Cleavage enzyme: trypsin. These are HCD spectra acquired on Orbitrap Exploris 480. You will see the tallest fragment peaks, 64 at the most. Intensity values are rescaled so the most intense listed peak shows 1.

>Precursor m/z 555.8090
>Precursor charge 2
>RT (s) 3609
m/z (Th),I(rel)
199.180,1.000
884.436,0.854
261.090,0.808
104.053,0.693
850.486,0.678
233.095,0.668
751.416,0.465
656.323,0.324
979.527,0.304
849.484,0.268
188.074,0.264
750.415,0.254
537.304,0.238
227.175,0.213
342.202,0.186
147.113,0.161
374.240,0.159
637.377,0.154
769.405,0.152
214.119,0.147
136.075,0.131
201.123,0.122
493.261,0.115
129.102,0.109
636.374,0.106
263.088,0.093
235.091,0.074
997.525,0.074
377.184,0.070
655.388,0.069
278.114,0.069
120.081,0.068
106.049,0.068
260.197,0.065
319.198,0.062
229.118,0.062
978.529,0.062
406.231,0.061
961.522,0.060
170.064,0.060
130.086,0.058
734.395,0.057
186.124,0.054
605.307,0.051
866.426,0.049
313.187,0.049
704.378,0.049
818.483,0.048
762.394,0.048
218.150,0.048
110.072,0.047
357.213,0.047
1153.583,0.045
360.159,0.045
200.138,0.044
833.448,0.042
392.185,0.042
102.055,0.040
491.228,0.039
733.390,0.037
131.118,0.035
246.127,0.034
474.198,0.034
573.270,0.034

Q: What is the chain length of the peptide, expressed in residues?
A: 10 residues in total.

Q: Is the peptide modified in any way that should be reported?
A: Nope.

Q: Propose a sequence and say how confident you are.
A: LIDIYSSTAK
Certainty: probable

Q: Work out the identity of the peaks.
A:
a(2)	199.180
y(8)	884.436
y(6)	656.323
b(2)	227.175
b(3)	342.202
y(1)	147.113
y(7)	769.405
Imm-Y	136.075
y(2)-NH3	201.123
y(5)	493.261
y(1)-H2O	129.102
y(9)	997.525
y(3)	319.198
y(4)	406.231
y(1)-NH3	130.086
y(8)-H2O	866.426
y(2)	218.150
y(2)-H2O	200.138
Apparently also in the isolation window: MEVNVYNIK, charge 2, m/z 555.29; its peaks: y(2) 260.197, b(2) 261.090, b(3) 360.159, y(3) 374.240, b(4) 474.198, y(4) 537.304, b(5) 573.270, y(5) 636.374, y(6) 750.415, y(7) 849.484, y(8) 978.529